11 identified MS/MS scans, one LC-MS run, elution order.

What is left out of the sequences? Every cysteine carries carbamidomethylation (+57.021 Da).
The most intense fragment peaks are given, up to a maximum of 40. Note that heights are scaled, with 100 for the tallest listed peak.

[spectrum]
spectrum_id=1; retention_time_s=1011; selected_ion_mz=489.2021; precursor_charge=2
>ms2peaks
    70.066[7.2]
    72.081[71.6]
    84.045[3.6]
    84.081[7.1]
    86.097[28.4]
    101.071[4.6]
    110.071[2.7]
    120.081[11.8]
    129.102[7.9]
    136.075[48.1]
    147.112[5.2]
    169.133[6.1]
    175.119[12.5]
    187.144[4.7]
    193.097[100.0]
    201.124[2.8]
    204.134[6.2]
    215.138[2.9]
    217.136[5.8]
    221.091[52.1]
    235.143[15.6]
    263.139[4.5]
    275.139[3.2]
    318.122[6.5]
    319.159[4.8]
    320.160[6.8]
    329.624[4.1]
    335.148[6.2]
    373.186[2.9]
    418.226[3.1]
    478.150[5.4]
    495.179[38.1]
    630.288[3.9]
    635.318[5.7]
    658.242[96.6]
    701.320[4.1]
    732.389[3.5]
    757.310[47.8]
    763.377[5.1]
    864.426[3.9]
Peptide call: GYVYCCR (good)
PTMs: only the fixed ones | Chemical formula: C41H60N12O12S2 | Explained intensity: 78% | Bonds covered: 5 of 6 | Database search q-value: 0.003 | Stretches of unproven order: G1-Y2
Assignments: 175.119 is y1+, 335.148 is y2+, 495.179 is y3+, 658.242 is y4+, 329.624 is y4++, 757.310 is y5+, 221.091 is b2+, 320.160 is b3+, 318.122 is y2-NH3+, 478.150 is y3-NH3+, 193.097 is a2+, 235.143 is internal YV-CO, 263.139 is internal YV, 72.081 is imm V, 136.075 is imm Y

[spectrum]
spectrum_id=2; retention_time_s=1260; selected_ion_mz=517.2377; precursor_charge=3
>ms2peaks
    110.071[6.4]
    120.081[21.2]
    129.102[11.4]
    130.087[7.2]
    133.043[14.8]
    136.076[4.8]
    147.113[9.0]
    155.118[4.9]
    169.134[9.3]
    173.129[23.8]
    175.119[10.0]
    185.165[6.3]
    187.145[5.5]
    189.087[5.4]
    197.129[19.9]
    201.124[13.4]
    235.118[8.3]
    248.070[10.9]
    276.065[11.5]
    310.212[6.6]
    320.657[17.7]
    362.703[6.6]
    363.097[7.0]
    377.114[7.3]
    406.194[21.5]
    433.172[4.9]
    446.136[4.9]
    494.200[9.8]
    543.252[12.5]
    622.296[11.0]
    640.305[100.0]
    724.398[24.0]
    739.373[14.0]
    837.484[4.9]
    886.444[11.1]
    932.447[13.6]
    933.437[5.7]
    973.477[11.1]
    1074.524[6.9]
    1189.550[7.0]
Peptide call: LSCDTSFVPHSGDK (firm)
PTMs: only the fixed ones | Chemical formula: C65H100N18O24S | Explained intensity: 80% | Bonds covered: 10 of 13 | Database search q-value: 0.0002 | Stretches of unproven order: L1-S2, S11-D13
Assignments: 147.113 is y1+, 406.194 is y4+, 543.252 is y5+, 640.305 is y6+, 320.657 is y6++, 739.373 is y7+, 886.444 is y8+, 973.477 is y9+, 1074.524 is y10+, 1189.550 is y11+, 201.124 is b2+, 129.102 is y1-H2O+, 130.087 is y1-NH3+, 622.296 is y6-H2O+, 173.129 is a2+, 169.134 is internal VP-CO, 189.087 is internal TS, 197.129 is internal VP, 235.118 is internal PH, 248.070 is internal SC, 276.065 is internal CD, 363.097 is internal SCD, 377.114 is internal CDT, 494.200 is internal PHSGD, 110.071 is imm H, 120.081 is imm F, 133.043 is imm C(cam)

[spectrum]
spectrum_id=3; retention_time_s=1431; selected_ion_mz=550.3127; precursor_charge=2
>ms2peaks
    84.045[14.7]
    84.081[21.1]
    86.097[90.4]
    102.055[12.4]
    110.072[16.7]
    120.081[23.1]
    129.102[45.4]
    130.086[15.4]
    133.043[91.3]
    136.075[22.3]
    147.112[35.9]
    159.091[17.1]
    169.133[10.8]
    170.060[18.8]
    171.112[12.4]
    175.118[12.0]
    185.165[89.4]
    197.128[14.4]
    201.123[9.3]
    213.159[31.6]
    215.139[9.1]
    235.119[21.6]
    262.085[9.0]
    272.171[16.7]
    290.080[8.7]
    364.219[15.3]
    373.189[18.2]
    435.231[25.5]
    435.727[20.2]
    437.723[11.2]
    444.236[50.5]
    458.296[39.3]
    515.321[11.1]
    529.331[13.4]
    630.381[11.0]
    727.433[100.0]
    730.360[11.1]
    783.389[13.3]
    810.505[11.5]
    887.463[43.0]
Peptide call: VICPTAPTIK (firm)
PTMs: only the fixed ones | Chemical formula: C49H86N12O14S | Explained intensity: 71% | Bonds covered: 6 of 9 | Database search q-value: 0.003 | Stretches of unproven order: V1-I2, P7-I9
Assignments: 147.112 is y1+, 458.296 is y4+, 529.331 is y5+, 630.381 is y6+, 727.433 is y7+, 364.219 is y7++, 887.463 is y8+, 444.236 is y8++, 213.159 is b2+, 373.189 is b3+, 129.102 is y1-H2O+, 130.086 is y1-NH3+, 435.231 is y8-H2O++, 185.165 is a2+, 197.128 is internal TI-H2O, 215.139 is internal TI, 84.081 is imm K-NH3, 86.097 is imm L/I, 133.043 is imm C(cam)

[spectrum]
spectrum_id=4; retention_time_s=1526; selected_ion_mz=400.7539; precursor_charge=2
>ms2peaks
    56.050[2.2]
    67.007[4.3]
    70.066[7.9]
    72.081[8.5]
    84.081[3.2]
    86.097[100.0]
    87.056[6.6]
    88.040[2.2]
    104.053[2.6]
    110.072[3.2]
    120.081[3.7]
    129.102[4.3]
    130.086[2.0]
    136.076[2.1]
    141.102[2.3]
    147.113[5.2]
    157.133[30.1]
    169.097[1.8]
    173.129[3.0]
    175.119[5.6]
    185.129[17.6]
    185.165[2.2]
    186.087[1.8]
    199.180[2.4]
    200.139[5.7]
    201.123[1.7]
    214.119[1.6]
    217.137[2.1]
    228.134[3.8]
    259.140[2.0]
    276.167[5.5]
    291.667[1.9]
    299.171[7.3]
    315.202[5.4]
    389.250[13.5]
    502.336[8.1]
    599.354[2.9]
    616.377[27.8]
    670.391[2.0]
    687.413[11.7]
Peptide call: LANLLTR (firm)
PTMs: none | Chemical formula: C35H65N11O10 | Explained intensity: 77% | Bonds covered: 6 of 6 | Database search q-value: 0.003 | Stretches of unproven order: none
Assignments: 175.119 is y1+, 276.167 is y2+, 389.250 is y3+, 502.336 is y4+, 616.377 is y5+, 687.413 is y6+, 185.129 is b2+, 299.171 is b3+, 259.140 is y2-NH3+, 599.354 is y5-NH3+, 670.391 is y6-NH3+, 157.133 is a2+, 186.087 is internal AN, 200.139 is internal NL-CO, 228.134 is internal NL, 86.097 is imm L/I, 87.056 is imm N

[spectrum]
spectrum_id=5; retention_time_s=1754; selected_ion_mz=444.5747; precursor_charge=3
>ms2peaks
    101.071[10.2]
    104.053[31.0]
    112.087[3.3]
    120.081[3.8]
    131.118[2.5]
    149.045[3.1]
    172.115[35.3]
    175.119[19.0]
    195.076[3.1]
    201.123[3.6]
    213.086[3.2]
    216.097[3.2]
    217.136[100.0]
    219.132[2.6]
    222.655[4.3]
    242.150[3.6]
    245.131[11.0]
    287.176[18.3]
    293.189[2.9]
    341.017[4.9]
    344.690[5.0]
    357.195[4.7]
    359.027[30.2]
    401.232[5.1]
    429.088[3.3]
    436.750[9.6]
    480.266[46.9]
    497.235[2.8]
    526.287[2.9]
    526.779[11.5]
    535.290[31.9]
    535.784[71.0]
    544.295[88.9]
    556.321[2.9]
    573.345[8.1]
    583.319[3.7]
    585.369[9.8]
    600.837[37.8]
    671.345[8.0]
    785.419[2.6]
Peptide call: MIQSALDELRR (firm)
PTMs: none | Chemical formula: C55H98N18O18S | Explained intensity: 79% | Bonds covered: 9 of 10 | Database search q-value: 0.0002 | Stretches of unproven order: L9-R10
Assignments: 175.119 is y1+, 222.655 is y3++, 573.345 is y4+, 287.176 is y4++, 344.690 is y5++, 401.232 is y6++, 436.750 is y7++, 480.266 is y8++, 544.295 is y9++, 600.837 is y10++, 245.131 is b2+, 556.321 is y4-NH3+, 671.345 is y5-NH3+, 535.290 is y9-H2O++, 535.784 is y9-NH3++, 217.136 is a2+, 216.097 is internal QS, 242.150 is internal IQ, 101.071 is imm Q, 104.053 is imm M, 112.087 is imm R-NH3

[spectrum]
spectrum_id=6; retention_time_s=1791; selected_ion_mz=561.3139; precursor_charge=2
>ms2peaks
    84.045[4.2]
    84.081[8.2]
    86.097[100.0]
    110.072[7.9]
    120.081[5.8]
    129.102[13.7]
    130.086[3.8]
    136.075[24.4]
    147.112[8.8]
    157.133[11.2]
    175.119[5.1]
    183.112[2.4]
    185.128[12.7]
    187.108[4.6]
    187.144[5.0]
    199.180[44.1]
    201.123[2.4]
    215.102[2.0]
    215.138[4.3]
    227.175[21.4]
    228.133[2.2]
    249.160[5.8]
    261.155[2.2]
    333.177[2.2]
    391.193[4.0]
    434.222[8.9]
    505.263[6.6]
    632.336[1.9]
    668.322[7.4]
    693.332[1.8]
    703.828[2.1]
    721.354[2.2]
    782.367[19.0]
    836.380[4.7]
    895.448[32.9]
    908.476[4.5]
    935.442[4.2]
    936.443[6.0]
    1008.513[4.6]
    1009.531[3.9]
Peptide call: LLLNYATGEK (firm)
PTMs: none | Chemical formula: C51H84N12O16 | Explained intensity: 74% | Bonds covered: 7 of 9 | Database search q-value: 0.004 | Stretches of unproven order: G8-E9
Assignments: 147.112 is y1+, 333.177 is y3+, 434.222 is y4+, 505.263 is y5+, 668.322 is y6+, 782.367 is y7+, 895.448 is y8+, 227.175 is b2+, 129.102 is y1-H2O+, 130.086 is y1-NH3+, 199.180 is a2+, 228.133 is internal LN, 391.193 is internal LNY, 84.045 is imm E-H2O, 84.081 is imm K-NH3, 86.097 is imm L/I, 136.075 is imm Y

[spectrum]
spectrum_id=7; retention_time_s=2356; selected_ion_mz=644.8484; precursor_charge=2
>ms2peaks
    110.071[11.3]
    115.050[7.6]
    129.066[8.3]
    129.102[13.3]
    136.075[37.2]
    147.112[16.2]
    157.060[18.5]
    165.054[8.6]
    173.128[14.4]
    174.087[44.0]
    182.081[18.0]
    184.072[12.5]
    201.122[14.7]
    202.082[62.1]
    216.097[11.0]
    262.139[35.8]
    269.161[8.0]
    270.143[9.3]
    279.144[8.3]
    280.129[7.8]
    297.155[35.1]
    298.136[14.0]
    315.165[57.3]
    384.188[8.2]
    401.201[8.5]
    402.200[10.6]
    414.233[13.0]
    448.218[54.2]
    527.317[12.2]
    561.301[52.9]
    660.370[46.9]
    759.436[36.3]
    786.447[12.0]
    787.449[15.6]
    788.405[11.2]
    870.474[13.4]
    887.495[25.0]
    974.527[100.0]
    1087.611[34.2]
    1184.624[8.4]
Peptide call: NSLSQVVLWDK (firm)
PTMs: none | Chemical formula: C58H93N15O18 | Explained intensity: 77% | Bonds covered: 9 of 10 | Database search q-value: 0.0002 | Stretches of unproven order: N1-S2
Assignments: 147.112 is y1+, 262.139 is y2+, 448.218 is y3+, 561.301 is y4+, 660.370 is y5+, 759.436 is y6+, 887.495 is y7+, 974.527 is y8+, 1087.611 is y9+, 202.082 is b2+, 315.165 is b3+, 402.200 is b4+, 129.102 is y1-H2O+, 870.474 is y7-NH3+, 184.072 is b2-H2O+, 297.155 is b3-H2O+, 298.136 is b3-NH3+, 384.188 is b4-H2O+, 174.087 is a2+, 173.128 is internal SL-CO, 201.122 is internal SL, 216.097 is internal SQ, 414.233 is internal SQVV

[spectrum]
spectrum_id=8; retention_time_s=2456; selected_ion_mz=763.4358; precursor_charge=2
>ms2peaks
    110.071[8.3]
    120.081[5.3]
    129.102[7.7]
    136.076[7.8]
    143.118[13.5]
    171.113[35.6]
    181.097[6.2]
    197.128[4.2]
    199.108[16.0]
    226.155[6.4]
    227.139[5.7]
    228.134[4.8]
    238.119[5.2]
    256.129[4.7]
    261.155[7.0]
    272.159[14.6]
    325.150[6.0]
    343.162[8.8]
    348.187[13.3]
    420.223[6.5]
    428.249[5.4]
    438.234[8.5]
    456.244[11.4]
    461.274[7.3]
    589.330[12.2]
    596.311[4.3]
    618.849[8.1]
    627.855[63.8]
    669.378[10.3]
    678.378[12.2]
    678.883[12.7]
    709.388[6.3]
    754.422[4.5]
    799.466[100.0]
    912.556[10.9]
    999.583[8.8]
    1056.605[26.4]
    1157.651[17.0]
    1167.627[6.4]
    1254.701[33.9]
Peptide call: GLTPTGSLPLGALSGGK (firm)
PTMs: none | Chemical formula: C67H116N18O22 | Explained intensity: 86% | Bonds covered: 11 of 16 | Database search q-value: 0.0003 | Stretches of unproven order: G1-L2, P9-L10, G11-A12, G15-K17
Assignments: 261.155 is y3+, 348.187 is y4+, 461.274 is y5+, 589.330 is y7+, 799.466 is y9+, 912.556 is y10+, 999.583 is y11+, 1056.605 is y12+, 1157.651 is y13+, 1254.701 is y14+, 627.855 is y14++, 678.378 is y15++, 171.113 is b2+, 272.159 is b3+, 129.102 is y1-H2O+, 618.849 is y14-H2O++, 669.378 is y15-H2O++, 709.388 is b8-H2O+, 143.118 is a2+, 754.422 is precursor-H2O++, 181.097 is internal TP-H2O, 199.108 is internal TP, 238.119 is internal PTG-H2O, 256.129 is internal PTG, 343.162 is internal PTGS, 456.244 is internal PTGSL, 678.883 is y15++ iso1

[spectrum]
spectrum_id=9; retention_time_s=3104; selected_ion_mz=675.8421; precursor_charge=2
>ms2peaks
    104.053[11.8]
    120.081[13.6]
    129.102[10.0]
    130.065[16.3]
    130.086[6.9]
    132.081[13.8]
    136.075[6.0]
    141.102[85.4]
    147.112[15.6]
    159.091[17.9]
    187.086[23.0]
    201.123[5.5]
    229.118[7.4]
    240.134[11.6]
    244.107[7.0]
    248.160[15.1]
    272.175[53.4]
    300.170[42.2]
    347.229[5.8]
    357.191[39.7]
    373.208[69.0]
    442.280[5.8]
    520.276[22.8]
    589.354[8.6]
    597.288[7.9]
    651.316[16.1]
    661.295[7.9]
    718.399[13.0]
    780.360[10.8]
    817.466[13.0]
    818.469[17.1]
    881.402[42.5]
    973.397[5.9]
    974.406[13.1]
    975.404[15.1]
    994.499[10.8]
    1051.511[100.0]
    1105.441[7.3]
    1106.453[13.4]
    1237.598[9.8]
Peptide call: LWGLTEMFPEK (firm)
PTMs: none | Chemical formula: C64H95N13O17S | Explained intensity: 61% | Bonds covered: 9 of 10 | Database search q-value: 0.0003 | Stretches of unproven order: P9-E10
Assignments: 147.112 is y1+, 373.208 is y3+, 520.276 is y4+, 651.316 is y5+, 780.360 is y6+, 881.402 is y7+, 994.499 is y8+, 1051.511 is y9+, 1237.598 is y10+, 300.170 is b2+, 357.191 is b3+, 129.102 is y1-H2O+, 130.086 is y1-NH3+, 272.175 is a2+, 244.107 is internal WG, 104.053 is imm M, 120.081 is imm F, 159.091 is imm W

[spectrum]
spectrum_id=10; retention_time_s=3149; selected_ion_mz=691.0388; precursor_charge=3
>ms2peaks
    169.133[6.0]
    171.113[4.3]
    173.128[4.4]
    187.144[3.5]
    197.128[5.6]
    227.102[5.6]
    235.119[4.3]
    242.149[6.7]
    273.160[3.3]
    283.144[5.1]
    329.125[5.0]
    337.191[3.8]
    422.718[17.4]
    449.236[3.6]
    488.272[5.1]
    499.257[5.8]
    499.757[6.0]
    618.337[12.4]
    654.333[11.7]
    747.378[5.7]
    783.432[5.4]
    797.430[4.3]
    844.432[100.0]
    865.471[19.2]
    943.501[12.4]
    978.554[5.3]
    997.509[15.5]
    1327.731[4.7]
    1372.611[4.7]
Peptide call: LQGASLVNMTLVPEVCLAR (good)
PTMs: only the fixed ones | Chemical formula: C89H155N25O27S2 | Explained intensity: 65% | Bonds covered: 6 of 18 | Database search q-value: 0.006 | Stretches of unproven order: L1-Q2, G3-N8, M9-L11, V15-R19
Assignments: 618.337 is y5+, 747.378 is y6+, 844.432 is y7+, 422.718 is y7++, 943.501 is y8+, 242.149 is b2+, 783.432 is b8+, 997.509 is b10-H2O+, 169.133 is internal VP-CO, 197.128 is internal VP, 227.102 is internal PE

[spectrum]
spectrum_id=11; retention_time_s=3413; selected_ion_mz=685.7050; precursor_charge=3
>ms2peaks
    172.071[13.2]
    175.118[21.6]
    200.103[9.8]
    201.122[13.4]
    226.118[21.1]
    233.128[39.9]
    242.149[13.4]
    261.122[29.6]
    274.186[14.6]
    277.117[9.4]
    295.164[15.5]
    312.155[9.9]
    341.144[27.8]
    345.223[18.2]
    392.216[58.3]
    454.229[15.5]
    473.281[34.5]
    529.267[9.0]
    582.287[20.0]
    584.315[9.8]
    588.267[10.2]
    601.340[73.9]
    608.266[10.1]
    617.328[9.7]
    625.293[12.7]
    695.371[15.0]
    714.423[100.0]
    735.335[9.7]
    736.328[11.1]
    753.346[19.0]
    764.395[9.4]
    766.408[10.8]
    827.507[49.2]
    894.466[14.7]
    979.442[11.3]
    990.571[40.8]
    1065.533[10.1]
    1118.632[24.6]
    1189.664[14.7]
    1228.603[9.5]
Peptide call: GNPDQIQLAQYLLQQAVR (firm)
PTMs: none | Chemical formula: C90H147N27O28 | Explained intensity: 69% | Bonds covered: 13 of 17 | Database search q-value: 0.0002 | Stretches of unproven order: G1-N2, P3-I6
Assignments: 175.118 is y1+, 274.186 is y2+, 345.223 is y3+, 473.281 is y4+, 601.340 is y5+, 714.423 is y6+, 827.507 is y7+, 990.571 is y8+, 1118.632 is y9+, 1189.664 is y10+, 172.071 is b2+, 625.293 is b6+, 753.346 is b7+, 1065.533 is b10+, 1228.603 is b11+, 584.315 is y5-NH3+, 608.266 is b6-NH3+, 735.335 is b7-H2O+, 736.328 is b7-NH3+, 200.103 is internal AQ, 242.149 is internal QI, 341.144 is internal PDQ, 454.229 is internal PDQI, 582.287 is internal PDQIQ, 695.371 is internal PDQIQL

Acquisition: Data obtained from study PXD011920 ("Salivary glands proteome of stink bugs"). Recorded for this sample: material: salivary glands (mature females); extract: soluble protein, trypsin digest. Proteolysis was carried out with trypsin. Note that the instrument was Q Exactive Plus.